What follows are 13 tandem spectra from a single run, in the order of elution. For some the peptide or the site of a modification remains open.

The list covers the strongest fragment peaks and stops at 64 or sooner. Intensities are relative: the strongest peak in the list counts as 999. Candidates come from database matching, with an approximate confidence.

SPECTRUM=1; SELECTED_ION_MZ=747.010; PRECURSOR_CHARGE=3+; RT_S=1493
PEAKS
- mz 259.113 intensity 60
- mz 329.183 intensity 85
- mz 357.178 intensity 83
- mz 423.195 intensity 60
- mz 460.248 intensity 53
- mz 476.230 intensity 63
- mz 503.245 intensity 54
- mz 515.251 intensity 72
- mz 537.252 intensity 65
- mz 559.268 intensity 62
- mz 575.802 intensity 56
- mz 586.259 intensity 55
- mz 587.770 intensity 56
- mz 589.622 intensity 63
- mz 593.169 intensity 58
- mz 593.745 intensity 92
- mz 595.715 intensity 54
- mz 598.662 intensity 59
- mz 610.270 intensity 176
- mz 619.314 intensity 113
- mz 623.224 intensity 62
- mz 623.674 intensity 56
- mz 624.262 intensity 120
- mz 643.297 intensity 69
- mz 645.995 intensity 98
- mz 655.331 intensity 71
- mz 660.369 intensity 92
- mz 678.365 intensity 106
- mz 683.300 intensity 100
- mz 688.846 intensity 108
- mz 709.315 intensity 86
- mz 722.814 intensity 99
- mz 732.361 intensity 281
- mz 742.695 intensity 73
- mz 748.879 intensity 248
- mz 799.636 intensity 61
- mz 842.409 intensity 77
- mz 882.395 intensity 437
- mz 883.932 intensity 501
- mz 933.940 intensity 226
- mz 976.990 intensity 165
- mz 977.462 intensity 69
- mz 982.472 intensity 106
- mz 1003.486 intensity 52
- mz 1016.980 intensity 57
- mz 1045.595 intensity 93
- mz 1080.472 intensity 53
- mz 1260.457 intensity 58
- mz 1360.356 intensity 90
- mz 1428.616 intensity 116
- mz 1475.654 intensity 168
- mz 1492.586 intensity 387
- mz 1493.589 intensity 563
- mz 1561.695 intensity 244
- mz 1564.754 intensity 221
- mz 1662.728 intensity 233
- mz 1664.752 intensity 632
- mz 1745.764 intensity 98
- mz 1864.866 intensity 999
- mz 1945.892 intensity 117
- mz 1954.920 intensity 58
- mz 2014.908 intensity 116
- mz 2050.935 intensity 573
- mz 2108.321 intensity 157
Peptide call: STSVTTTSSASVTTTSNAS(ph)GRR
Reliability: very weak
Runners-up: STSVTTTSSASVTTTS(ph)NASGRR (very weak); STSVTTTSSAS(ph)VTTTSNASGRR (very weak); STSVTTTSS(ph)ASVTTTSNASGRR (very weak)
These differ only in where the modification sits.
Fragment matches (first sequence): 1561.695 [y15]; 1662.728 [y16]; 882.395 [y17++]; 1864.866 [y18]; 982.472 [y19++]; 2050.935 [y20]; 476.230 [b5]; 688.846 [y14-H3PO4++]; 732.361 [y15-H3PO4++]; 1564.754 [y16-H3PO4]; 1745.764 [y17-H2O]; 883.932 [y18-H3PO4++]; 1945.892 [y19-H2O]; 976.990 [y20-H3PO4++]; 1016.980 [y20-H2O++]; 357.178 [b4-H2O]; 559.268 [b6-H2O]

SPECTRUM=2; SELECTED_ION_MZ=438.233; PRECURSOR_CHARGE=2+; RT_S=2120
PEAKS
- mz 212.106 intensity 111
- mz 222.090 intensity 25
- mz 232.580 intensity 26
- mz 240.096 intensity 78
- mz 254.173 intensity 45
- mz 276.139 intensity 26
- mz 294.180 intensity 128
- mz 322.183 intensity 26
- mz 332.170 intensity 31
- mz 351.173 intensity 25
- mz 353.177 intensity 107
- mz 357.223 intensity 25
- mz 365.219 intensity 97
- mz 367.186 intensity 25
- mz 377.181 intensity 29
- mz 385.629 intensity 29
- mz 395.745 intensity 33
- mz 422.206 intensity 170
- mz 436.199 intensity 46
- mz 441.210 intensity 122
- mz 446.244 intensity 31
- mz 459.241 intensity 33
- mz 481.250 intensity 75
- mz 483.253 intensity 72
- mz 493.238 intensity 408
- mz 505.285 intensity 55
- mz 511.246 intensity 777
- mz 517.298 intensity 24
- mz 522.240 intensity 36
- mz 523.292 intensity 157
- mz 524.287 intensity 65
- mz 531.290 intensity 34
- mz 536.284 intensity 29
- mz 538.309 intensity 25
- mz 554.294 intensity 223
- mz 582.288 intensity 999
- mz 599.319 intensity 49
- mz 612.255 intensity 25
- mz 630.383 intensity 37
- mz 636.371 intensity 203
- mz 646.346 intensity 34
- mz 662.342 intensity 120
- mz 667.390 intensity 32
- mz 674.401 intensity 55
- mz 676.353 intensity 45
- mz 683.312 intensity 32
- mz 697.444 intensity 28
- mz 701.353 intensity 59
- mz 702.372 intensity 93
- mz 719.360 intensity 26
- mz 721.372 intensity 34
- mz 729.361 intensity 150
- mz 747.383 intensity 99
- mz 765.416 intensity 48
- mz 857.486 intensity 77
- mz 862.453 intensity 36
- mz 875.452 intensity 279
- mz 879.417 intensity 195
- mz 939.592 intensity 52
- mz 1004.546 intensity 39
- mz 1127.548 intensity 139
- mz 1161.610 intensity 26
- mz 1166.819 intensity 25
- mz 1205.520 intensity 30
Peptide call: QE(-h2o)ISAAFK
Reliability: weak
Fragment matches: 294.180 [y2]; 365.219 [y3]; 523.292 [y5]; 636.371 [y6]; 240.096 [b2]; 353.177 [b3]; 511.246 [b5]; 582.288 [b6]; 729.361 [b7]; 505.285 [y5-H2O]; 222.090 [b2-H2O]; 422.206 [b4-H2O]; 493.238 [b5-H2O]; 212.106 [a2]; 483.253 [a5]; 554.294 [a6]; 377.181 [int. SAAF]

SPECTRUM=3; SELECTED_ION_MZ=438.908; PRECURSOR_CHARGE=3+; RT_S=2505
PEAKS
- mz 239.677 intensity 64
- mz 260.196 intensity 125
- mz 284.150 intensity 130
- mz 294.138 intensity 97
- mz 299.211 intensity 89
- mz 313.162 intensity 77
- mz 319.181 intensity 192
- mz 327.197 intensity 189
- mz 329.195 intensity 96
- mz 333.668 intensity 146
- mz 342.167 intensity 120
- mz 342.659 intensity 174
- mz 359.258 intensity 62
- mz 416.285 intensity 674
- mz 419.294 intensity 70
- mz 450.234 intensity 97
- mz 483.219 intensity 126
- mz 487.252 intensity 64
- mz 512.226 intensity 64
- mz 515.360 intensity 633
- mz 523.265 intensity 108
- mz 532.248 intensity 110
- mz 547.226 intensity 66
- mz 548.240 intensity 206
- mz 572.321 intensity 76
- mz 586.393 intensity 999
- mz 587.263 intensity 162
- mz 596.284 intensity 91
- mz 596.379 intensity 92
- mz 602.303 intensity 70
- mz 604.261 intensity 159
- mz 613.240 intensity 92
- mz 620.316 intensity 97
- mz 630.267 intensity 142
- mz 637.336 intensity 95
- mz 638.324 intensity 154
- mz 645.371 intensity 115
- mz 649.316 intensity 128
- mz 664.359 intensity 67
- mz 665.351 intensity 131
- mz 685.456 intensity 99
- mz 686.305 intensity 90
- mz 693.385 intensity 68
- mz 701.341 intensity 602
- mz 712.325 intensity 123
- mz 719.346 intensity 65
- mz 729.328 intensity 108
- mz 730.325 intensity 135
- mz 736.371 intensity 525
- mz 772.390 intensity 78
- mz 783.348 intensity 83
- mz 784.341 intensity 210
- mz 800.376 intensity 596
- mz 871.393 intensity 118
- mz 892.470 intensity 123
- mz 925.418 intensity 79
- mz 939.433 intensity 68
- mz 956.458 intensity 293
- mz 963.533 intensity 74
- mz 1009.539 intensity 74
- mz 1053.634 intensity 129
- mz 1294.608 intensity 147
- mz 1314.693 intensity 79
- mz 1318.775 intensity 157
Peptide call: DM(ox)RQT(-h2o)VAVGVIK
Reliability: strong
Runners-up: D(-h2o)M(ox)RQTVAVGVIK (very weak)
These differ only in where the modification sits.
Modifications: oxidation on M2 and dehydration on T5
Bonds covered: 7 of 11
Fragment matches (first sequence): 260.196 [y2]; 416.285 [y4]; 515.360 [y5]; 586.393 [y6]; 685.456 [y7]; 547.226 [b4]; 630.267 [b5]; 729.328 [b6]; 800.376 [b7]; 956.458 [b9]; 613.240 [b5-NH3]; 736.371 [b7-CH4SO]; 783.348 [b7-NH3]; 939.433 [b9-NH3]; 701.341 [a6]

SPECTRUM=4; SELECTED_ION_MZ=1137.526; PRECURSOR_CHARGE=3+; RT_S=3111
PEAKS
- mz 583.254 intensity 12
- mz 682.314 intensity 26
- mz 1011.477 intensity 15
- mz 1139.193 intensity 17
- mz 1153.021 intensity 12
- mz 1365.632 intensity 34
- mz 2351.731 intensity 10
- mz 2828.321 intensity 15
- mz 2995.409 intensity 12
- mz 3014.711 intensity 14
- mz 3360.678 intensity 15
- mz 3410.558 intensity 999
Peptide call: GGQGDPAVPAQQPADPSTPERQSS(ph)PSGSEQLVR
Reliability: very weak
Runners-up: GGQGDPAVPAQQPADPSTPERQSSPSGS(ph)EQLVR (very weak); GGQGDPAVPAQQPADPSTPERQS(ph)SPSGSEQLVR (very weak); GGQGDPAVPAQQPADPSTPERQSSPS(ph)GSEQLVR (very weak)
These differ only in where the modification sits.
Fragment matches (first sequence): 1011.477 [y18++]; 1153.021 [y21++]; 2828.321 [y26]; 583.254 [b7]; 682.314 [b8]; 3410.558 [p]

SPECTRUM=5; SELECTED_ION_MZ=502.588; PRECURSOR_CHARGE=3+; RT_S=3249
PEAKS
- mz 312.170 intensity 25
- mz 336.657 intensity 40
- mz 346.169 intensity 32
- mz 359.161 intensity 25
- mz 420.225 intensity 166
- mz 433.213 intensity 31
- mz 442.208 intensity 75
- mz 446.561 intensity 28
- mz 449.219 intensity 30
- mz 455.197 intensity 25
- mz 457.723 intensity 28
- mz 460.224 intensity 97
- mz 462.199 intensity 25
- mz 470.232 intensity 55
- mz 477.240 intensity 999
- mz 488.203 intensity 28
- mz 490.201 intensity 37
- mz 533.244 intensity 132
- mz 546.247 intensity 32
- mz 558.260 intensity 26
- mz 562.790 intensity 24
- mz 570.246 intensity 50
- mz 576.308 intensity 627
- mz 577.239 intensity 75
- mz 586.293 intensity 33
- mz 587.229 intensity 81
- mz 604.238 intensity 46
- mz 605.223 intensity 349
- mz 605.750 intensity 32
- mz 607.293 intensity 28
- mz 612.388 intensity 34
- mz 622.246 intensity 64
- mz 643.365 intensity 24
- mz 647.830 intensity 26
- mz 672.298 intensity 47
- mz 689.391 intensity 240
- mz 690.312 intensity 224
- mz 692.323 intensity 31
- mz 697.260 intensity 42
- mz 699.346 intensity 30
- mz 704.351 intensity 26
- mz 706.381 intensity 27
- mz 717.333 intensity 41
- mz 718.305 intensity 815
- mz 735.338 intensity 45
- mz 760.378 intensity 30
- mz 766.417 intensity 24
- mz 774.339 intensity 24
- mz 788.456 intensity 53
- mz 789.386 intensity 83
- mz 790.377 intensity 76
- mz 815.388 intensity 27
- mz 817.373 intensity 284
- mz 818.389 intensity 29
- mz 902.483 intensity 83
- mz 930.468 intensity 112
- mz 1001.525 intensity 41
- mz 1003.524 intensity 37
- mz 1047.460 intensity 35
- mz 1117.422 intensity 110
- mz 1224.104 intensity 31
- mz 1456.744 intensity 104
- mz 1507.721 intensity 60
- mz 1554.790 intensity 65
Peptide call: SQIHDIVLVGGSTR and an aluminium ion in place of three protons (+23.958 Da), position not fixed by the fragments
Reliability: weak
Fragment matches: 420.225 [y4]; 477.240 [y5]; 576.308 [y6]; 689.391 [y7]; 788.456 [y8]; 605.223 [b5]; 718.305 [b6]; 817.373 [b7]; 930.468 [b8]; 346.169 [y3-NH3]; 449.219 [b4-NH3]; 607.293 [b12-NH3++]; 690.312 [a6]

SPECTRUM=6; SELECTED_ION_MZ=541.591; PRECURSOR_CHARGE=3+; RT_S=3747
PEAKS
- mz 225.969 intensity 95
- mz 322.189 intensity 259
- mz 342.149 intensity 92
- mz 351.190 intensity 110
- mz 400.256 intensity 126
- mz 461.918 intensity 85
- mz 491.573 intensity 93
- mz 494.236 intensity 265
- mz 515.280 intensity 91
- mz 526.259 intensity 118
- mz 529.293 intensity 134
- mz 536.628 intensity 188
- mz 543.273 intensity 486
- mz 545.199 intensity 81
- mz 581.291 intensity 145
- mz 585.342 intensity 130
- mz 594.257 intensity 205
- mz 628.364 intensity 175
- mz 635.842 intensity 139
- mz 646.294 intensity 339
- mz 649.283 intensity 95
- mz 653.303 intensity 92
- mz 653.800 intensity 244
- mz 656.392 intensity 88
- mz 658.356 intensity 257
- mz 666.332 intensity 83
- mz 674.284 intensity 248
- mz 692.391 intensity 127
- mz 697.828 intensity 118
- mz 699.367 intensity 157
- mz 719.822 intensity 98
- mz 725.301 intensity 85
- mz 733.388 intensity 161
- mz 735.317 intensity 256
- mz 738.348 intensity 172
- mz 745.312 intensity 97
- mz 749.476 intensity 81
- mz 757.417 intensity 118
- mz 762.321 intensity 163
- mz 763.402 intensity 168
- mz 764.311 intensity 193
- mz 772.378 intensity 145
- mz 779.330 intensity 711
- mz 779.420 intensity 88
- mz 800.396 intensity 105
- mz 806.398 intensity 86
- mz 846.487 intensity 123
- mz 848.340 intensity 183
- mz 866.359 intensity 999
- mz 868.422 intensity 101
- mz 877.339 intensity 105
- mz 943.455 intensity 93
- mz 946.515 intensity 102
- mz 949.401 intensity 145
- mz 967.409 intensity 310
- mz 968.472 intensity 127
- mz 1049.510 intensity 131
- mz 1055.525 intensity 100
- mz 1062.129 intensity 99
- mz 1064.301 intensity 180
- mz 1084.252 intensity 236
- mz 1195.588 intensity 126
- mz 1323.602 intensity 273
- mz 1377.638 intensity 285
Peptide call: DLAKDITSDT(-h2o)SGDFR
Reliability: weak
Runners-up: DLAKDITSDTS(-h2o)GDFR (very weak); DLAKDITSD(-h2o)TSGDFR (very weak)
These differ only in where the modification sits.
Fragment matches (first sequence): 322.189 [y2]; 494.236 [y4]; 779.330 [y7]; 866.359 [y8]; 967.409 [y9]; 1323.602 [y12]; 697.828 [y13++]; 543.273 [b5]; 757.417 [b7]; 646.294 [y6-H2O]; 848.340 [y8-H2O]; 949.401 [y9-H2O]; 653.303 [y12-H2O++]; 653.800 [y12-NH3++]; 1377.638 [y13-NH3]; 526.259 [b5-NH3]; 515.280 [a5]

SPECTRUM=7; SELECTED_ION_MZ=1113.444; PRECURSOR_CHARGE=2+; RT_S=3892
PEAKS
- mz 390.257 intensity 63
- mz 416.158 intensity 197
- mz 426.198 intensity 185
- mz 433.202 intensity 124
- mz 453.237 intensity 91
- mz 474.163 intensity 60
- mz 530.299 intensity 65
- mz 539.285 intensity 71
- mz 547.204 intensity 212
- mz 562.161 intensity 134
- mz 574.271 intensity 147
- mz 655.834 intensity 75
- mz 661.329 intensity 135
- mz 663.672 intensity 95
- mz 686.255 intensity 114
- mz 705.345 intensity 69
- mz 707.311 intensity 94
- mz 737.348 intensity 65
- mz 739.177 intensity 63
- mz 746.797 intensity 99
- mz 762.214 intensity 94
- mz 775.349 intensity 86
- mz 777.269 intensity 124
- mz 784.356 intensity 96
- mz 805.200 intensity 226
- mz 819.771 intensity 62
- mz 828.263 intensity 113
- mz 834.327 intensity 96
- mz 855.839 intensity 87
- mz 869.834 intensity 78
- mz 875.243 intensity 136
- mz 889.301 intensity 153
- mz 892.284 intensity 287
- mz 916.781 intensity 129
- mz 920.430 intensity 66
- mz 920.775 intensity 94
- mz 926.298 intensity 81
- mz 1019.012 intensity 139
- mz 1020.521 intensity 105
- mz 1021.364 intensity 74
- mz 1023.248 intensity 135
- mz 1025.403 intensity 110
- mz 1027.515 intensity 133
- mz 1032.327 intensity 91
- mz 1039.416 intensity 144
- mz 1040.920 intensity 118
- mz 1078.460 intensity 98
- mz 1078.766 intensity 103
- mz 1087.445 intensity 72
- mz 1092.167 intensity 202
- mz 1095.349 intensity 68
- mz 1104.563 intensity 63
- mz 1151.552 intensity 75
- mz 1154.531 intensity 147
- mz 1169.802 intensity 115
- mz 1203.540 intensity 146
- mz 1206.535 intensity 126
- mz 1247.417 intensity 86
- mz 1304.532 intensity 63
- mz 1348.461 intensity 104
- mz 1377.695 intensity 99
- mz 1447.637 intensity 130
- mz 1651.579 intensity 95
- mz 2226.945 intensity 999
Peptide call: DNLTLW(diox)TSDQQDDDGGEGNN
Reliability: weak
Fragment matches: 547.204 [y6]; 777.269 [y8]; 892.284 [y9]; 775.349 [b6]; 1078.460 [b9]; 1206.535 [b10]; 875.243 [y9-NH3]; 1651.579 [y15-H2O]; 426.198 [b4-H2O]; 539.285 [b5-H2O]

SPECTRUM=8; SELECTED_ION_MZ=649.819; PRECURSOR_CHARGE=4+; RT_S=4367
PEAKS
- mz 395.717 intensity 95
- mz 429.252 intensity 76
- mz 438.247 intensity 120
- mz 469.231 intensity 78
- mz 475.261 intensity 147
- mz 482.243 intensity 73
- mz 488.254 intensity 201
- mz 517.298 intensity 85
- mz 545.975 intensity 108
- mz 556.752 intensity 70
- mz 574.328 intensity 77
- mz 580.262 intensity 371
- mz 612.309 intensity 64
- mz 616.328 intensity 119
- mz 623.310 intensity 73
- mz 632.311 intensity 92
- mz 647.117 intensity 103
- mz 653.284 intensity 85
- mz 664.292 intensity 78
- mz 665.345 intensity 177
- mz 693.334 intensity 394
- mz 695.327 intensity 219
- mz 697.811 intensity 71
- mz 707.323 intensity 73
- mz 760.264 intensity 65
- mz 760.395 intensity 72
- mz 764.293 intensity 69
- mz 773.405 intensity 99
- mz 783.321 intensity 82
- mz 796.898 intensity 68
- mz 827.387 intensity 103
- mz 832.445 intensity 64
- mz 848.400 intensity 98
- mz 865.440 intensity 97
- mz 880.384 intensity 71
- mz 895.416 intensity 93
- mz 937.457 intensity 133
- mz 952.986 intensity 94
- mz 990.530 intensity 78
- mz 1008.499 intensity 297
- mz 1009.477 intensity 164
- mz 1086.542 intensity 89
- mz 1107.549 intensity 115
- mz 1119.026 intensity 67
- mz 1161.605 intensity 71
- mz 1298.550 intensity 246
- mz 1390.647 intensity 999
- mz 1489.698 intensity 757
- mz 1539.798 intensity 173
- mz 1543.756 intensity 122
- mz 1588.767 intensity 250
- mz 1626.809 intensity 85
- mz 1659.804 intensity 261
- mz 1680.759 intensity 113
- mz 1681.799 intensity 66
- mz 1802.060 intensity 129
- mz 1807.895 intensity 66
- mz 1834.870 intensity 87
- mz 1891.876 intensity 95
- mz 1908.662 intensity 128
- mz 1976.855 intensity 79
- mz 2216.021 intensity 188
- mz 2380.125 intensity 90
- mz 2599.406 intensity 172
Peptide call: FREM(ox)IPFAVVGSDHEYQVN(deam)GKR
Reliability: strong
Modifications: oxidation on M4 and deamidation on N19
Bonds covered: 10 of 21
Fragment matches: 475.261 [y4]; 574.328 [y5]; 865.440 [y7]; 1390.647 [y12]; 1489.698 [y13]; 1588.767 [y14]; 1659.804 [y15]; 580.262 [b4]; 693.334 [b5]; 937.457 [b7]; 469.231 [b7++]; 1008.499 [b8]; 1107.549 [b9]; 1119.026 [b19++]; 895.416 [y16-NH3++]; 665.345 [a5]

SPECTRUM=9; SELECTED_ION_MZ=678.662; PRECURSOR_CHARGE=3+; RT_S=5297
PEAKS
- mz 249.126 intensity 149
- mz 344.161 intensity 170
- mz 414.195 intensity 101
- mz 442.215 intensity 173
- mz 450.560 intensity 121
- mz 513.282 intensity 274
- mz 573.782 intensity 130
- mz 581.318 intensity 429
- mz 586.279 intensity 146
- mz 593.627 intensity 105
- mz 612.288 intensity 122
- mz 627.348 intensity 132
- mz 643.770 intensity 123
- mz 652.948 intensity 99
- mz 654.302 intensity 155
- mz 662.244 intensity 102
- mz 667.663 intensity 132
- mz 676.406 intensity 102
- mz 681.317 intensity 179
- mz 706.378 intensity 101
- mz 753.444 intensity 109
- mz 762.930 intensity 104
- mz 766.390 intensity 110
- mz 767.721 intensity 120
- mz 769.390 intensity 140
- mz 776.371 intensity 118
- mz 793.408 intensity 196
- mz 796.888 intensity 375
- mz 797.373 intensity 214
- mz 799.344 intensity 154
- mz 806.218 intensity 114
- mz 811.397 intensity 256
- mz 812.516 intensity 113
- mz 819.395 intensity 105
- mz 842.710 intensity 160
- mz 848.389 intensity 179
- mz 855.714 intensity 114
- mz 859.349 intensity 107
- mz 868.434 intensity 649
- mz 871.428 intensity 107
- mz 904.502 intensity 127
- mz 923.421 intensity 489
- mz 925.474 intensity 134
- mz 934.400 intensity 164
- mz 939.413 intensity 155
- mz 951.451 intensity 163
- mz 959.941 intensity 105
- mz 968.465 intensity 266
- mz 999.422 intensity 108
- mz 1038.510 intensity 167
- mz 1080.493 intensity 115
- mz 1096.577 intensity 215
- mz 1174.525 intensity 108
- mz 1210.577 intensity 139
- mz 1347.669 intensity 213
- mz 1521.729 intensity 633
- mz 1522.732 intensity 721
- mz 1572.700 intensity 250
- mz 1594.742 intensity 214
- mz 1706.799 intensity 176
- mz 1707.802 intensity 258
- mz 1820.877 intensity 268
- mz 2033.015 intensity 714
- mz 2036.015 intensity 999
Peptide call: VDINAPDVDVQGPDW(ox)HLK
Reliability: very weak
Runners-up: VDINAPDVDVQGP(ox)DWHLK (very weak)
These differ only in where the modification sits.
Fragment matches (first sequence): 811.397 [y6]; 868.434 [y7]; 1210.577 [y10]; 1521.729 [y13]; 796.888 [y14++]; 1706.799 [y15]; 1038.510 [b10]; 581.318 [y4-H2O]; 793.408 [y6-H2O]; 1522.732 [y13 13C]; 1707.802 [y15 13C]

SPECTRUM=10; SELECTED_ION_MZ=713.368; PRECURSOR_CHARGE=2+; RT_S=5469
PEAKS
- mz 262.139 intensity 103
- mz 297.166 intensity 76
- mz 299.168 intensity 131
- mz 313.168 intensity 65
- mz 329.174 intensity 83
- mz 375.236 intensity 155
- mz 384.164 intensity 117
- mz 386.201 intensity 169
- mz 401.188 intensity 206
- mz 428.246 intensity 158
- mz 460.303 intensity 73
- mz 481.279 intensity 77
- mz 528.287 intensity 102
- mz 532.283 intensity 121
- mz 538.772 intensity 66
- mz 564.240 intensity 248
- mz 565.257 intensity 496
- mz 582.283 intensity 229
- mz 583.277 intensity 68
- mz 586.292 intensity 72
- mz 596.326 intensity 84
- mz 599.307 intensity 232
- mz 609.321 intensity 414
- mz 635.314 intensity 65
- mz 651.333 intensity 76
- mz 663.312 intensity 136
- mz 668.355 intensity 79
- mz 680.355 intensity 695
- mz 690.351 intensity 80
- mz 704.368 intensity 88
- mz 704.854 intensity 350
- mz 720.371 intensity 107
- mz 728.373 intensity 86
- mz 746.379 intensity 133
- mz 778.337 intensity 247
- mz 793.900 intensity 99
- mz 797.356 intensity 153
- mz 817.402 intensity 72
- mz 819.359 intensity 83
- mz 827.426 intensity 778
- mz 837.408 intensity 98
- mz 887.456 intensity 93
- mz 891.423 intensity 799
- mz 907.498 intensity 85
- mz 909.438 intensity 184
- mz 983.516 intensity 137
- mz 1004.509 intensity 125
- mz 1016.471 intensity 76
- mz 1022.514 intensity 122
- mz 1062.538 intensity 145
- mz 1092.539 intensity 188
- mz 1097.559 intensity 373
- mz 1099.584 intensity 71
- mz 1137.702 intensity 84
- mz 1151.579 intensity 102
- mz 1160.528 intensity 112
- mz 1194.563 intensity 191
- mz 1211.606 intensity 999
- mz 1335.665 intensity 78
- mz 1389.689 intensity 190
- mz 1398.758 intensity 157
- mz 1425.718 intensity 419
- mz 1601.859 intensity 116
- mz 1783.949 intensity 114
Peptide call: TLNNK(fo)FASFIDK
Reliability: strong
Modifications: formylation on K5
Bonds covered: 7 of 11
Fragment matches: 262.139 [y2]; 609.321 [y5]; 680.355 [y6]; 827.426 [y7]; 983.516 [y8]; 1097.559 [y9]; 1211.606 [y10]; 599.307 [b5]; 746.379 [b6]; 1194.563 [y10-NH3]; 582.283 [b5-NH3]; 728.373 [b6-H2O]; 704.368 [p-H2O++]; 704.854 [p-NH3++]

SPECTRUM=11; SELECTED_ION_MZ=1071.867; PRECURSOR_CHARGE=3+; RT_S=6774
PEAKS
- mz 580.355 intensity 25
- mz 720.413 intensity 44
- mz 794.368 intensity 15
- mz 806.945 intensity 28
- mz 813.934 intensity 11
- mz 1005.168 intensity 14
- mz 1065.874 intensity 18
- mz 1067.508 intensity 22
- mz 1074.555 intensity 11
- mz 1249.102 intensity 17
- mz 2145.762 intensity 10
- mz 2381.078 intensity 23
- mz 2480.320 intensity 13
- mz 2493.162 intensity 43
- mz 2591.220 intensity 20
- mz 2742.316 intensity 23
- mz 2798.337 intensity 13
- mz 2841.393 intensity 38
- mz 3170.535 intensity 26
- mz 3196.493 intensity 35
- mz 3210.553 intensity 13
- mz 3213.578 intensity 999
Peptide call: TTGIVM(ox)DSGDGVTHTVPIYE(me)GYALPHAILR
Reliability: very weak
Runners-up: TTGIVM(ox)D(me)SGDGVTHTVPIYEGYALPHAILR (very weak); TTGIVM(ox)DSGD(me)GVTHTVPIYEGYALPHAILR (very weak)
These differ only in where the modification sits.
Fragment matches (first sequence): 2480.320 [y23]; 2841.393 [y26]; 794.368 [b16++]; 2742.316 [b26]; 1065.874 [p-H2O+++]

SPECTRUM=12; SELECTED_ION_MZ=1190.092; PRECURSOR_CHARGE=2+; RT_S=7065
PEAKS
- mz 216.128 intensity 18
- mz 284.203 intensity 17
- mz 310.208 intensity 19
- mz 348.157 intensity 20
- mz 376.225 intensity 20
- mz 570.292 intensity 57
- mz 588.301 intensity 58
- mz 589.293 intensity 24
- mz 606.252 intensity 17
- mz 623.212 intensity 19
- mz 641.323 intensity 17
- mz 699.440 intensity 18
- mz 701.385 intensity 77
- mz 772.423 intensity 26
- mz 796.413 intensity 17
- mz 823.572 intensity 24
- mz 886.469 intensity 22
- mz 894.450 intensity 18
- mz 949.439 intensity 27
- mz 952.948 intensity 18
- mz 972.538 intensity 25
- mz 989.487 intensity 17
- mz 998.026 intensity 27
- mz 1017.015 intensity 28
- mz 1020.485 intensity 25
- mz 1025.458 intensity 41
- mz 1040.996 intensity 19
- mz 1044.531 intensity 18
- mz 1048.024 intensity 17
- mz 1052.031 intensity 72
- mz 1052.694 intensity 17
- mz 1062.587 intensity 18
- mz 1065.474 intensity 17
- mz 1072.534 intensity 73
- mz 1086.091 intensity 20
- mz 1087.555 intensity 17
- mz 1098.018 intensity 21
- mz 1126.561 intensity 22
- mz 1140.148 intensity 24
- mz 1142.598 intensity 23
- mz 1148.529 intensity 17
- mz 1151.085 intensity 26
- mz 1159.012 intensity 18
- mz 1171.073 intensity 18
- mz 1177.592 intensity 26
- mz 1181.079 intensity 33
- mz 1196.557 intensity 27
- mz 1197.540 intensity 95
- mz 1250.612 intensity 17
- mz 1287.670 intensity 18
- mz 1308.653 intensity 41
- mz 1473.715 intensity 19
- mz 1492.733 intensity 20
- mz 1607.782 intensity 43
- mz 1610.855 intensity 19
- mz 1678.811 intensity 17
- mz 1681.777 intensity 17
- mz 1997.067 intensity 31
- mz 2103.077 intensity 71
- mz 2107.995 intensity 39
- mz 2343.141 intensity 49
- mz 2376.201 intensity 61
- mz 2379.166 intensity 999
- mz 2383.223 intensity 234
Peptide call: M(diox)LPTIIADNAGYDSADLVAQLR
Reliability: weak
Fragment matches: 699.440 [y6]; 972.538 [y9]; 1087.555 [y10]; 1250.612 [y11]; 1492.733 [y14]; 1607.782 [y15]; 1678.811 [y16]; 2103.077 [y20]; 1052.031 [y20++]; 588.301 [b5]; 701.385 [b6]; 772.423 [b7]; 1072.534 [b10]; 570.292 [b5-H2O]; 1044.531 [a10]; 1181.079 [p-H2O++]; 2379.166 [p]

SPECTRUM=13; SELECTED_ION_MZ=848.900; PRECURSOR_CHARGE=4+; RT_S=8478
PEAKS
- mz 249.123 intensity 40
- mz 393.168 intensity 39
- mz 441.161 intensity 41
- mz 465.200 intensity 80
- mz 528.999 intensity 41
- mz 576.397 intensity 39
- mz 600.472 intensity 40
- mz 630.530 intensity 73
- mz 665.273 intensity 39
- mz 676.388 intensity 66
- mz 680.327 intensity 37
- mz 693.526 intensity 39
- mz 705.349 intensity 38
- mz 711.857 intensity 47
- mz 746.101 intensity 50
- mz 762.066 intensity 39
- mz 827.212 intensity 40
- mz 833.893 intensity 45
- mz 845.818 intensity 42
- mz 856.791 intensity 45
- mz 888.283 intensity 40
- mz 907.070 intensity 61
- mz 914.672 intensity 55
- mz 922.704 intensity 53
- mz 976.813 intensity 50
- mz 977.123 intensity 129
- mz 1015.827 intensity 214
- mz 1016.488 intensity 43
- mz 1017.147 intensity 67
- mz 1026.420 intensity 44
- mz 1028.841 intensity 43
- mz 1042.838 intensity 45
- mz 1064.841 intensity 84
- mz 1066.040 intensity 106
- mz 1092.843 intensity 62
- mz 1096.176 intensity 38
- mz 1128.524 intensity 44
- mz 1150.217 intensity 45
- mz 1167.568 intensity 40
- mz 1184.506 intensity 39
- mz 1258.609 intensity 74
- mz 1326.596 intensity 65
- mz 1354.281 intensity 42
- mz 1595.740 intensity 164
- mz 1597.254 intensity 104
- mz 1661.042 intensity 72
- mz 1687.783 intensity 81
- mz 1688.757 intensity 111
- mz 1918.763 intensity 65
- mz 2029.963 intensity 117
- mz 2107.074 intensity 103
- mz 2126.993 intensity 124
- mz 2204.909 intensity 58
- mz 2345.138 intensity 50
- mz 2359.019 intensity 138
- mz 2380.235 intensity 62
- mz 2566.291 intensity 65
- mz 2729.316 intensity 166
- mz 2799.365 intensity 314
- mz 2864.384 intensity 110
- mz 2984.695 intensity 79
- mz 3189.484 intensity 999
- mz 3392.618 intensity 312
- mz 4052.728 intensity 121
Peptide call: TTFDEAM(diox)ADLHTLSEDSYKDSTLIM(ox)QLLR
Reliability: very weak
Fragment matches: 676.388 [y5]; 2799.365 [y24]; 976.813 [y25+++]; 1595.740 [y27++]; 465.200 [b4]; 665.273 [b6]; 3392.618 [p]

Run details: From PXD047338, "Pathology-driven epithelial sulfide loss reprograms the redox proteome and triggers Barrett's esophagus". Biological source: Homo sapiens. Recorded for this sample: material: esophageal biopsy. Cleaved with trypsin. Which instrument? timsTOF Pro 2.